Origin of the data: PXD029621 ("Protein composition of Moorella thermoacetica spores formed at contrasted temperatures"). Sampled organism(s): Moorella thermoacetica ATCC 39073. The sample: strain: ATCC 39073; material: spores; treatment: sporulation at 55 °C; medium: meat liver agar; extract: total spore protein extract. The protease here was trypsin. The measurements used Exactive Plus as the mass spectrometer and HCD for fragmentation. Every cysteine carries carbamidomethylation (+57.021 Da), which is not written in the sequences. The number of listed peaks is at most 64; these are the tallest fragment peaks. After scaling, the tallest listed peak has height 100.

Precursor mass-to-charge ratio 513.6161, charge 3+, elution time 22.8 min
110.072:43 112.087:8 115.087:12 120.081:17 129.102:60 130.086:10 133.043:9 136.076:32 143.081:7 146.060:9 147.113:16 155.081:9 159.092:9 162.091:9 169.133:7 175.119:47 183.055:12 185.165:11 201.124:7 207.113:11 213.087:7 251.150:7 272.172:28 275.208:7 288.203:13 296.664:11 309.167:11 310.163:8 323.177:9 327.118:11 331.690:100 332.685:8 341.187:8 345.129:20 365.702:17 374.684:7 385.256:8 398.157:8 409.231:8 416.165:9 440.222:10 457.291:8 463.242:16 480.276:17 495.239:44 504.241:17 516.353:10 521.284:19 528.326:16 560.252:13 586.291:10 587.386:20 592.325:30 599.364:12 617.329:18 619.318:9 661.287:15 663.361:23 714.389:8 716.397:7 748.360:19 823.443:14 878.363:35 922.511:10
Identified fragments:
y1	175.12
y2	272.17
y3	409.23
y5	617.33
y5²⁺	309.17
y6	716.40
b4	440.22
b6²⁺	341.19
b8	823.44
b9	922.51
y4-NH3	463.24
b6-H2O	663.36
b10-H2O²⁺	521.28
Imm-H	110.07
Imm-R-NH3	112.09
Best hit: ARPDIQAAVHAHPR
Match confidence: firm, 99%
Not ruled out: -
PTMs: none | Calculated mass: 1537.8226 Da | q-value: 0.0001 | Protein match: Class II aldolase/adducin-like protein (Moth_0704, Q2RKL7) | Position in protein: 84-97 | Observed mass: 1537.826 Da